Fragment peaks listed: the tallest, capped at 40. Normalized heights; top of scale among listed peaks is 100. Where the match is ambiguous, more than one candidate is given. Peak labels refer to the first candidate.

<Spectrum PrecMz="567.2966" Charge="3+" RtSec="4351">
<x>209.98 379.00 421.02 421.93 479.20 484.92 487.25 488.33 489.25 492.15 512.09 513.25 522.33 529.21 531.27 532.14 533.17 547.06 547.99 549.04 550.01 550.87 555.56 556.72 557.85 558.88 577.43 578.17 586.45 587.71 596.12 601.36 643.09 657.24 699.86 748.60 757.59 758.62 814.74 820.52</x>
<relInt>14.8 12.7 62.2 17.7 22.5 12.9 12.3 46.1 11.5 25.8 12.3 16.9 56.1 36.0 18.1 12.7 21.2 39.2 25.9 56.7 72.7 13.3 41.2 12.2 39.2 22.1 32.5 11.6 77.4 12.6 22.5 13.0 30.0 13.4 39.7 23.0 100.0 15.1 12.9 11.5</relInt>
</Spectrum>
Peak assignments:
  379.00 y3
  492.15 y4
  479.20 y8^2+
  522.33 y9^2+
  586.45 y10^2+
  643.09 y11^2+
  699.86 y12^2+
  757.59 y13^2+
  529.21 b5
  657.24 b6
  748.60 y13-18^2+
Putative peptide: ADDNLQSLHTLLFGR, probability 0.99
Elemental formula: C74H118N22O24
Error: -0.6 ppm
Explained intensity: 38%
Cleavages seen: 8 of 14
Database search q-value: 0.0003
Precursor neutral mass: 1698.868 Da
Order not shown by the fragments: A1-D2, L8-L11, F13-R15

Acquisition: The enzyme used for digestion was trypsin. Fragmented using CID. Fragments were measured at unit resolution, so match them within 0.5 m/z.